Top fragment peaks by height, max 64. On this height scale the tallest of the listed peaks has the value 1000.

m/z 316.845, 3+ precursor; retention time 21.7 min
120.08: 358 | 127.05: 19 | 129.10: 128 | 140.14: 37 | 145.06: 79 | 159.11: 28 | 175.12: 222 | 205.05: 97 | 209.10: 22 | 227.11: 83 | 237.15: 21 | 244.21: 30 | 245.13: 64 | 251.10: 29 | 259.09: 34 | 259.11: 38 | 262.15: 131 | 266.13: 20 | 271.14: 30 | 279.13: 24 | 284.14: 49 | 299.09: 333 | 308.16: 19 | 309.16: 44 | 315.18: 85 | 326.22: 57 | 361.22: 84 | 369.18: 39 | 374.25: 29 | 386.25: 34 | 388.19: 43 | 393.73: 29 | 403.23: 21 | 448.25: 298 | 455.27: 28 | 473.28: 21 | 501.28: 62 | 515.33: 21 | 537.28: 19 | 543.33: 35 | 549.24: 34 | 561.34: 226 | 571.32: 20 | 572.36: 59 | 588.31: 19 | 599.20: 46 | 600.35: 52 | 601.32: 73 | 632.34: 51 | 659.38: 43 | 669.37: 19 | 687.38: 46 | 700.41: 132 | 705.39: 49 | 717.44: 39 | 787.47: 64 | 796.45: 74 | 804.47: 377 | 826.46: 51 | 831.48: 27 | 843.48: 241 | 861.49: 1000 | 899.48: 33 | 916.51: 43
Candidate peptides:
#1 SGSRISVSR (prob. 0.99)
Calculated monoisotopic mass: 947.5148 Da | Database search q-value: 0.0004 | Protein: Keratin, type I cytoskeletal 18 (KRT18, P05783) | Location: 42-50 | Species: Homo sapiens
Annotated peaks: 175.12: y(1), 262.15: y(2), 361.22: y(3), 448.25: y(4), 561.34: y(5), 717.44: y(6), 804.47: y(7), 861.49: y(8), 145.06: b(2), 388.19: b(4), 501.28: b(5), 588.31: b(6), 687.38: b(7), 245.13: y(2)-NH3, 543.33: y(5)-H2O, 700.41: y(6)-NH3, 393.73: y(7)-H2O^2, 843.48: y(8)-H2O, 127.05: b(2)-H2O, 669.37: b(7)-H2O, 473.28: a(5), 659.38: a(7)

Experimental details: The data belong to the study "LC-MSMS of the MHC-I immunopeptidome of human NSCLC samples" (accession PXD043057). Sample organism: Homo sapiens. The sample: material: lung tumor tissue; clinical group: non-small cell lung carcinoma; extract: MHC class I immunoprecipitation (W6/32), eluted peptides. The peptides went into the measurement without being digested by a protease. Instrument: orbitrap.